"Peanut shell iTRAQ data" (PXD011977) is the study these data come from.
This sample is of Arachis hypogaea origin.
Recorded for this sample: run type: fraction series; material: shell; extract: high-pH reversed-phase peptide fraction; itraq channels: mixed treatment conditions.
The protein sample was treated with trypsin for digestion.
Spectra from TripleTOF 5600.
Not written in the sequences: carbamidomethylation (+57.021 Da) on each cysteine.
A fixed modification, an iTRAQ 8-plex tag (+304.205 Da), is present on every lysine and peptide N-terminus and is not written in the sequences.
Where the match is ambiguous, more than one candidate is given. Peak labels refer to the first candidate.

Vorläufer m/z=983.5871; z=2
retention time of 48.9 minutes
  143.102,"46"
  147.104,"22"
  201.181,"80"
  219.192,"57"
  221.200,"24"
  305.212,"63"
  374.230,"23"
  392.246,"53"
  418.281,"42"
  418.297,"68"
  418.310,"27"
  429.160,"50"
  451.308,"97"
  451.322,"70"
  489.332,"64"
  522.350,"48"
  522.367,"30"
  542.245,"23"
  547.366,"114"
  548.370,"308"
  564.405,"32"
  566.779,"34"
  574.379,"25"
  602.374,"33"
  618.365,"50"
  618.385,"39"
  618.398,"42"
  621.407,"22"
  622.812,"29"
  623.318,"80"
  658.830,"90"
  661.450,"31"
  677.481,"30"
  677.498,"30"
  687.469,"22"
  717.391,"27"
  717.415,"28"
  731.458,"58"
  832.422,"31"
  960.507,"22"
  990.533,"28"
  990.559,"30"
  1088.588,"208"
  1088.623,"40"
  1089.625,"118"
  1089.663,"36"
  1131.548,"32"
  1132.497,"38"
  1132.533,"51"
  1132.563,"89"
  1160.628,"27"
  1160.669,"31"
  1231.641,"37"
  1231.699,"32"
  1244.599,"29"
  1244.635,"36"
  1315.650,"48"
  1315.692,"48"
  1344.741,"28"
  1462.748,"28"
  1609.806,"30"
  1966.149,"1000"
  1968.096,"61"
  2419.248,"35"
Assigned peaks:
451.322 → y1
522.350 → y2
618.365 → y9++
418.297 → b1
489.332 → b2
618.385 → b3
731.458 → b4
990.533 → b7
1160.669 → y8-H2O
305.212 → cleaved tag
Proposed sequence: LAEIGSDIELVAK (90%)
Mods: only the fixed ones
Molecular formula: C74[13C]14H152N20[15N]2O27
Precursor error: -0.6 ppm
Cleavages seen: 7 of 12
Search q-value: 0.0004
Taxon: Arachis hypogaea